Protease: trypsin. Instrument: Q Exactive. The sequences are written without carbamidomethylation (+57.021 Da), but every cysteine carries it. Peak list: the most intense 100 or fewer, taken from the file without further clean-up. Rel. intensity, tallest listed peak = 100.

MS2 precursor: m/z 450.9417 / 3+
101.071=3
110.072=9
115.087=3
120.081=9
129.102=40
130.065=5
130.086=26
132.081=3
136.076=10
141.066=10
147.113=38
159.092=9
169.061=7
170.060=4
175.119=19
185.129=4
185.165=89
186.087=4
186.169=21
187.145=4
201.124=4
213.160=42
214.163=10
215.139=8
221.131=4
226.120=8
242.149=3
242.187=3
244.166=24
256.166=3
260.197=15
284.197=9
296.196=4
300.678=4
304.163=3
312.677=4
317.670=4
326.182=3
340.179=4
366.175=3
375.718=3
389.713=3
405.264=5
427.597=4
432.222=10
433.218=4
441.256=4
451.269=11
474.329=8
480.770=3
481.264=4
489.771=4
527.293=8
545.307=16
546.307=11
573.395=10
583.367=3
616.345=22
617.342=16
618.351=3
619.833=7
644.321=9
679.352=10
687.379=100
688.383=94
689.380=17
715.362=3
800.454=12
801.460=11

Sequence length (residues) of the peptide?
The peptide has 12 residues.

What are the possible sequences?
1. ANKLDHVVTIIK, 99%

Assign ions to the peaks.
imm. H at 110.072; y1-H2O at 129.102; y1-NH3 at 130.086; y1 at 147.113; b2-NH3 at 169.061; b2 at 186.087; y3²⁺ at 187.145; y2-H2O at 242.187; y2 at 260.197; b6²⁺ at 340.179; internal LDH at 366.175; b7²⁺ at 389.713; y7²⁺ at 405.264; y4 at 474.329; b9-H2O²⁺ at 480.770; b9-NH3²⁺ at 481.264; b9²⁺ at 489.771; y5 at 573.395; y10²⁺ at 583.367; b6 at 679.352